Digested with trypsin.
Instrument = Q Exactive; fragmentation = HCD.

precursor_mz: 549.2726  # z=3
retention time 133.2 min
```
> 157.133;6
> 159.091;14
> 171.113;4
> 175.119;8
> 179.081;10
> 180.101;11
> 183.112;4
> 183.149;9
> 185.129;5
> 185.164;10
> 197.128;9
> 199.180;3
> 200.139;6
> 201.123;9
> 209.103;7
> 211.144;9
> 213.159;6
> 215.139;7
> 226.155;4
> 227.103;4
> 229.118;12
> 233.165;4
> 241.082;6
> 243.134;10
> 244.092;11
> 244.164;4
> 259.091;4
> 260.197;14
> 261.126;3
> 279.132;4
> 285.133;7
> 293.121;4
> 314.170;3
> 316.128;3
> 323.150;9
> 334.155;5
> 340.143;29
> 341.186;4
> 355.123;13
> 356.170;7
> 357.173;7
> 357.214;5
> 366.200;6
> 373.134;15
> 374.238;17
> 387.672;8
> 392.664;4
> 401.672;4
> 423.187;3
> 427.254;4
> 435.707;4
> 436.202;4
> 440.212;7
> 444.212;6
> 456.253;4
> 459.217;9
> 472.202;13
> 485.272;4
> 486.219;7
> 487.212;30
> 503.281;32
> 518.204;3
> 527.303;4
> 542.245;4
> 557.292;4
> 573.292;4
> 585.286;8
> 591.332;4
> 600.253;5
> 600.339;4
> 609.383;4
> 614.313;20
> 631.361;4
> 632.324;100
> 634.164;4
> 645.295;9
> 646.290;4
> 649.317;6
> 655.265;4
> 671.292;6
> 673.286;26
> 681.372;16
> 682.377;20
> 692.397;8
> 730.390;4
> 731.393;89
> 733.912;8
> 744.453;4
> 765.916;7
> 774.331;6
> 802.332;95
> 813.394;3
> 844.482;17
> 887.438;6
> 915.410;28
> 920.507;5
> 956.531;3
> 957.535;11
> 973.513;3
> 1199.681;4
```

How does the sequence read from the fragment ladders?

Precursor at m/z 549.2726 and 3+, hence neutral mass 1644.796 Da.

Take water plus a proton (19.018) as the start and read the y series from the C-terminus:
y2 260.197: +241.179 = a gap that may be K + L/I (this step gives no order)
y3 374.238: +114.041 = N
y4 503.281: +129.043 = E
y5 632.324: +129.043 = E
y6 731.393: +99.069 = V
y7 844.482: +113.089 = L/I
y8 973.513: +129.031 = E
Delta (MH+ - last y): 672.29 = a gap that this step does not resolve

Here is the b series, read from the N-terminus and starting from a proton (1.007):
b ion 340.143: +339.136 = a gap that this step does not resolve
b ion 487.212: +147.069 = F
b ion 673.286: +186.074 = W
b ion 802.332: +129.046 = E
b ion 915.410: +113.078 = L/I

What the steps support is <gap 339.136>FWELVEEN<gap 241.179>; they leave the rest open. Any L could be I.

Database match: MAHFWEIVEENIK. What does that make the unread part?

Gap 339.136 -> MAH (339.137)
Gap 241.179 -> IK (241.179)
Total: 1644.797 Da calculated, 1644.796 Da from the precursor.

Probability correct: 99%
Labelled peaks:
159.091	imm(W)
185.164	internal IV-CO
201.123	internal VE-CO
209.103	internal AH
213.159	internal IV
215.139	internal EI-CO
229.118	internal VE
241.082	internal EE-H2O
243.134	internal EI
244.092	internal EN
259.091	internal EE
260.197	y2
285.133	internal HF
316.128	internal WE
334.155	internal FW
340.143	b3
355.123	internal EEN-H2O
356.170	internal AHF
357.173	internal ENI
357.214	y3-NH3
366.200	y6++
373.134	internal EEN
374.238	y3
392.664	b6-H2O++
401.672	b6++
459.217	a4
472.202	internal VEEN
485.272	y4-H2O
486.219	internal EENI
487.212	b4
503.281	y4
600.253	internal HFWE
614.313	y5-H2O
632.324	y5
645.295	a5
673.286	b5
731.393	y6
802.332	b6
844.482	y7
915.410	b7
973.513	y8